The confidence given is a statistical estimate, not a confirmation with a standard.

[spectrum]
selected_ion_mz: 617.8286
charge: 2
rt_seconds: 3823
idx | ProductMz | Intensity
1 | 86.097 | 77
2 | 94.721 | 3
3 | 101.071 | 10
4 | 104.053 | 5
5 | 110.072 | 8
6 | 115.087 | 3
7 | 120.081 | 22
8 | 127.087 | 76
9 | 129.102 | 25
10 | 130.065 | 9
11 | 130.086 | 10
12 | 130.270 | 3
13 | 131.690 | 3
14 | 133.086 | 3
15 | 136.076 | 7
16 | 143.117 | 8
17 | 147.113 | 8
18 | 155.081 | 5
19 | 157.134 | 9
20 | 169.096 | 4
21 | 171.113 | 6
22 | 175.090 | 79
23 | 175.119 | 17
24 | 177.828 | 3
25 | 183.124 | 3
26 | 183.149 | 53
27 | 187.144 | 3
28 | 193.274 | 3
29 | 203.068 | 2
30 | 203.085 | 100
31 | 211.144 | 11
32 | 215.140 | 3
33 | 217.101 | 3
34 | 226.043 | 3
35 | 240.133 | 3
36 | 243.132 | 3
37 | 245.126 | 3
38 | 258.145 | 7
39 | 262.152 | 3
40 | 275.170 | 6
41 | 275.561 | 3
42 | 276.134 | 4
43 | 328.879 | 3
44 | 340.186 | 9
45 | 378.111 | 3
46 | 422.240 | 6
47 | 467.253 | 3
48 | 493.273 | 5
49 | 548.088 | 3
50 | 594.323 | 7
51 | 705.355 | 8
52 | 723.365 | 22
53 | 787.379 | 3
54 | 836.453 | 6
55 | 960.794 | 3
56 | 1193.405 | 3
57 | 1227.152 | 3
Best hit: AMVPIETAFQK
Est. probability: 99%
Modified residues: none | Chemical formula: C56H91N13O16S | Calculated monoisotopic mass: 1233.6427 Da | Matched intensity: 69% | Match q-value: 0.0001 | Protein match: histidine kinase (BG04_4357, A0A0B6AIH6) | Precursor neutral mass: 1233.643 Da
Interpreted peaks: 86.097 [immonium L/I] | 101.071 [immonium Q] | 104.053 [immonium M] | 120.081 [immonium F] | 129.102 [y1-H2O] | 130.086 [y1-NH3] | 147.113 [y1] | 175.090 [a2] | 183.149 [internal PI-CO] | 203.085 [b2] | 211.144 [internal PI] | 215.140 [internal IE-CO] | 243.132 [internal IE] | 258.145 [y2-NH3] | 275.170 [y2] | 276.134 [internal FQ] | 340.186 [internal PIE] | 422.240 [y3] | 467.253 [y8++] | 493.273 [y4] | 594.323 [y5] | 705.355 [y6-H2O] | 723.365 [y6] | 836.453 [y7]

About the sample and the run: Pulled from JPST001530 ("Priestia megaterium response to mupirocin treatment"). The sample under study is from Priestia megaterium NBRC 15308 = ATCC 14581. Recorded for this sample: strain: NBRC 15308 (ATCC 14581). Cleaved with trypsin. The measurements were made on Q Exactive.